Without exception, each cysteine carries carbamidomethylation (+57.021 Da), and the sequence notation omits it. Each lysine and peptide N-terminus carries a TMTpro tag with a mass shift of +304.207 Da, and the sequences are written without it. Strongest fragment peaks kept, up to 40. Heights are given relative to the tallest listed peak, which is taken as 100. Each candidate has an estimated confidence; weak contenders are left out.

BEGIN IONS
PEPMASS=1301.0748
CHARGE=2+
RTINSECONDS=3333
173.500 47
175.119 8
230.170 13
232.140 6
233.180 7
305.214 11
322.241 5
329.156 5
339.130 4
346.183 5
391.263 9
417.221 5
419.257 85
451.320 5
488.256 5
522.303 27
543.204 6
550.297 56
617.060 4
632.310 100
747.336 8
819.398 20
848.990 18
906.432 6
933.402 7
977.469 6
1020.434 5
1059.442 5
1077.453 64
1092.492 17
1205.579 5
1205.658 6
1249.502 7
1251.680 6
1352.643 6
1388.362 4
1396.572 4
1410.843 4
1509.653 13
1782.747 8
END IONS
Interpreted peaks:
mz,ion
175.119,y1 +R
232.140,y2 +G
346.183,y3 +N
417.221,y4 +A
488.256,y5 +A
632.310,y7 +GS
747.336,y8 +D
933.402,y10 +GE
1020.434,y11 +S
1077.453,y12 +G
1249.502,y14 +GD
1396.572,y15 +F
1509.653,y16 +L
1782.747,y19 +SAD
419.257,b1 +N
550.297,b2 +M
819.398,b5 +PGD
906.432,b6 +S
977.469,b7 +A
1092.492,b8 +D
1205.579,b9 +L
1352.643,b10 +F
329.156,y3-NH3
1059.442,y12-H2O
391.263,a1
522.303,a2
543.204,int. PGDSAD
305.214,whole tag
Proposed peptide: NMPGDSADLFGDGSGEDGSAANGR
Match probability: 99%
Theoretical neutral mass: 2600.1370 Da
Matched intensity: 80%
Bond coverage: 18 of 23
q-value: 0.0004
Species: Rattus norvegicus
Precursor neutral mass: 2600.135 Da
Order not fixed by the main ion series: P3-D5, G11-D12, G15-E16, G18-S19

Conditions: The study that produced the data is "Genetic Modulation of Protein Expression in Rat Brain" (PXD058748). The sample was obtained from Rattus norvegicus. Digestion enzyme: trypsin. Instrument: Orbitrap Fusion, HCD.